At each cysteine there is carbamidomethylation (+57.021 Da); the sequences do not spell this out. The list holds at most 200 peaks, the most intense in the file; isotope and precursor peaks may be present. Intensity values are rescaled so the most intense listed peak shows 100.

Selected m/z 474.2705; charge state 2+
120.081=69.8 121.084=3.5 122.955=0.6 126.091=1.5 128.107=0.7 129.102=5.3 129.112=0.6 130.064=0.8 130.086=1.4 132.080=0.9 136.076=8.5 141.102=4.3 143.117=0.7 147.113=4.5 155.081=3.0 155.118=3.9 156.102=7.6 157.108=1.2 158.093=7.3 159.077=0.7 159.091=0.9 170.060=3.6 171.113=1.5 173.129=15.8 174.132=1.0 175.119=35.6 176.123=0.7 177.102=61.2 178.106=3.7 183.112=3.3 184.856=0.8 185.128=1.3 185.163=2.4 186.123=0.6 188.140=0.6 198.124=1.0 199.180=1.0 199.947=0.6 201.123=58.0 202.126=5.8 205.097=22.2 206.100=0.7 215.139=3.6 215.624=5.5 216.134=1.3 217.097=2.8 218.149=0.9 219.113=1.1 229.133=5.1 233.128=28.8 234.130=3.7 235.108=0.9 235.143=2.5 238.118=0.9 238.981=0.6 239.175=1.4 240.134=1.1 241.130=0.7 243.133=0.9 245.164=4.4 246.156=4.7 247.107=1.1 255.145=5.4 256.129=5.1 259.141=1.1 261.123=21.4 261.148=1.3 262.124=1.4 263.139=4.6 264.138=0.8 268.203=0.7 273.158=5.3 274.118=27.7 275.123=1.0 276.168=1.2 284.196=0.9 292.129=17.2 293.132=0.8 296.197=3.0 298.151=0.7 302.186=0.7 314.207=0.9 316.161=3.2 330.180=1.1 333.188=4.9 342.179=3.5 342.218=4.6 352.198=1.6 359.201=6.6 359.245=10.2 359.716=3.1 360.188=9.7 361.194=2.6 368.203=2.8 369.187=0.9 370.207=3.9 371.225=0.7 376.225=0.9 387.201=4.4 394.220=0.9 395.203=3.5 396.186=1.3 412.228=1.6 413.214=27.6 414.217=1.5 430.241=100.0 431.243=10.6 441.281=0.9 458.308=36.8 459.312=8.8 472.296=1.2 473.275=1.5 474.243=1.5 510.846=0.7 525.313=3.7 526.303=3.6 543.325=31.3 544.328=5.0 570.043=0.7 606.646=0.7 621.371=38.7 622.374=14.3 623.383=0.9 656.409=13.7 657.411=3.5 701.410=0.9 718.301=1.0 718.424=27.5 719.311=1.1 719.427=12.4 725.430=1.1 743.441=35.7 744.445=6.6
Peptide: GFSLLPGTR [very strong, 99%]
Theoretical neutral mass: 946.5236 Da
Error: +3.0 ppm
Explained intensity: 63%
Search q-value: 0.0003
Precursor neutral mass: 946.526 Da
Order not shown by the fragments: G1-F2
Explained peaks:
ion	m/z
Imm-F	120.081
Imm-F iso1	121.084
Imm-R	129.112
internal-PG	155.081
y1-H2O	157.108
y1-NH3	158.093
internal-GT	159.077
internal-SL-CO	173.129
internal-SL-CO iso1	174.132
y1	175.119
y1 iso1	176.123
a2	177.102
a2 iso1	178.106
internal-SL-H2O	183.112
internal-SL	201.123
internal-SL iso1	202.126
b2	205.097
b2 iso1	206.100
y4++	215.624
internal-FS-H2O	217.097
internal-FS	235.108
internal-PGT-H2O	238.118
internal-PGT	256.129
y2-NH3	259.141
a3	264.138
b3-H2O	274.118
b3-H2O iso1	275.123
y2	276.168
b3	292.129
b3 iso1	293.132
internal-SLL-H2O	296.197
internal-SLL	314.207
y3-NH3	316.161
y3	333.188
b4-H2O	387.201
y4-H2O	412.228
y4-NH3	413.214
y4-NH3 iso1	414.217
y4	430.241
y4 iso1	431.243
y5-H2O	525.313
y5-NH3	526.303
y5	543.325
y5 iso1	544.328
y6	656.409
y6 iso1	657.411
y7-H2O	725.430
y7	743.441
y7 iso1	744.445

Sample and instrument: The digest was prepared with trypsin. MS instrument: Q Exactive.